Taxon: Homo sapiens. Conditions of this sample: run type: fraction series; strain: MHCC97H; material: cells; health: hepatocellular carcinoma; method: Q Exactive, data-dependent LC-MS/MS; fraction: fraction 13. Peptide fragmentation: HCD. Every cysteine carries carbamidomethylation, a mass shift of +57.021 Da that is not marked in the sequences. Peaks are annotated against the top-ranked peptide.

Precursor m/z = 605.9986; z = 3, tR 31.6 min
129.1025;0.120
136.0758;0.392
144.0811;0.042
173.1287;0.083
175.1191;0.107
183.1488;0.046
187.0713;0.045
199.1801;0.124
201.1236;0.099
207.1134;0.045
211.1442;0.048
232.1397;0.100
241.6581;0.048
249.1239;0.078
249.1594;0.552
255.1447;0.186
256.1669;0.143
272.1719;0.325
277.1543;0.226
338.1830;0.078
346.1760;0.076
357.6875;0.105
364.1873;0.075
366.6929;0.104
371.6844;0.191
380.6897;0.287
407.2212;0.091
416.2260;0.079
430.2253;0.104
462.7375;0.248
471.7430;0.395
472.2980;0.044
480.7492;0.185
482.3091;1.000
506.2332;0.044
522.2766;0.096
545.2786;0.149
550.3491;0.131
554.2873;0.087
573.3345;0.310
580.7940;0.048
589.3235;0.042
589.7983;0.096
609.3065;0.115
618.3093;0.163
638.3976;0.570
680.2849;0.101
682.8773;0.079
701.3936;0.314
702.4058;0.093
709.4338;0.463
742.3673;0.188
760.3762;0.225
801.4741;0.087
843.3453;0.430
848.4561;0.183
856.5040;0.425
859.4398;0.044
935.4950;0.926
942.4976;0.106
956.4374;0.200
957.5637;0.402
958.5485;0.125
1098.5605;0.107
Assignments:
m/z 482.3091: y4
m/z 638.3976: y6
m/z 709.4338: y7
m/z 856.5040: y8
m/z 957.5637: y9
m/z 471.7430: b9-H2O^2
m/z 272.1719: y2
m/z 380.6897: b7^2
m/z 760.3762: b7
m/z 371.6844: b7-H2O^2
m/z 742.3673: b7-H2O
m/z 255.1447: y2-NH3
m/z 480.7492: b9^2
m/z 618.3093: b12^2
m/z 545.2786: b10-H2O^2
m/z 609.3065: b12-H2O^2
m/z 175.1191: y1
m/z 430.2253: b8^2
m/z 201.1236: internal TV
m/z 589.7983: b11^2
m/z 554.2873: b10^2
m/z 173.1287: internal TV-CO
m/z 338.1830: internal VHT
m/z 249.1239: internal TF
m/z 580.7940: b11-H2O^2
m/z 211.1442: internal PI
m/z 241.6581: y4^2
m/z 183.1488: internal PI-CO
m/z 187.0713: b2
m/z 506.2332: b5-H2O
m/z 859.4398: b8
Match: EGVHTVHVTFAGVPIPR, 0.99
Molecular formula: C83H130N24O22 | Calculated monoisotopic mass: 1814.9792 Da | Cleavages seen: 10 of 16 | Protein: Filamin-A (FLNA, P21333) | Location: 451-467 | Protein's organism: Homo sapiens